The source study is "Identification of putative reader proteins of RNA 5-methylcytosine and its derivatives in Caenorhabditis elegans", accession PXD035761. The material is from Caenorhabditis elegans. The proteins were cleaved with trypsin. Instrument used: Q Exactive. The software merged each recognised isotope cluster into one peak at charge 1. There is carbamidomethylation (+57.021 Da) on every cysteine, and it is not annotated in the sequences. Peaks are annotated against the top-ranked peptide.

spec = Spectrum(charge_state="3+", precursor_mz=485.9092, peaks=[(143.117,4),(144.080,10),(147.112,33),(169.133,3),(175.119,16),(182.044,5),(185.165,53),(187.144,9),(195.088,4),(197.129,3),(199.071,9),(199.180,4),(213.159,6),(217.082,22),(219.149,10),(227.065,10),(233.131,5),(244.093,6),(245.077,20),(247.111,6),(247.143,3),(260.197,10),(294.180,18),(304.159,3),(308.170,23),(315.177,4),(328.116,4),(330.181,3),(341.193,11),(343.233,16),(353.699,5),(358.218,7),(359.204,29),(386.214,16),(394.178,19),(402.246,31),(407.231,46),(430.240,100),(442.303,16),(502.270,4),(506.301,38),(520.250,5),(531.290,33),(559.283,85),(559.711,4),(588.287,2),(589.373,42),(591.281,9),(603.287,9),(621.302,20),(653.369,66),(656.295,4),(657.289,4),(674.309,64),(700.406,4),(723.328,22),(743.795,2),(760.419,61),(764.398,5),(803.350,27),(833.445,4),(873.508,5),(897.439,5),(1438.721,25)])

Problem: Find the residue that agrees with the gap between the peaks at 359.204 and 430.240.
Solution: They sit 71.036 apart, and that matches alanine (A) (residue mass 71.037).

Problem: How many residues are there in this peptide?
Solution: The peptide has 12 residues.

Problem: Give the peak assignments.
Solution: y1 +K 147.112, y2 +L 260.197, y3 +M[Oxidation] 407.231, y4 +V 506.301, y5 +F 653.369, y7 +N[Deamidated]E 897.439, b3 +RTT 359.204, b4 +A 430.240, b5 +E 559.283, b6 +N[Deamidated] 674.309, b7 +E 803.350, y3-CH4SO 343.233, y4-CH4SO 442.303, y5-CH4SO 589.373, y6-H2O 764.398, y7-CH4SO 833.445, b3-H2O 341.193, b6-H2O 656.295, b6-NH3 657.289, a4 402.246, a5 531.290, EN[Deamidated]-CO internal 217.082, FV-CO internal 219.149, EN[Deamidated]-H2O internal 227.065, EN[Deamidated] internal 245.077, VM[Oxidation] internal 247.111, FV internal 247.143, FVM[Oxidation] internal 394.178

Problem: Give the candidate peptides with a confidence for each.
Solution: RTTAEN[Deamidated]EFVM[Oxidation]LK - firm, 99%

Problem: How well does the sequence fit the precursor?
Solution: By calculation the m/z is 485.9098, which means an error of -1.2 ppm.

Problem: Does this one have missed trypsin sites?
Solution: No cut occurred after R1, so the count is 1.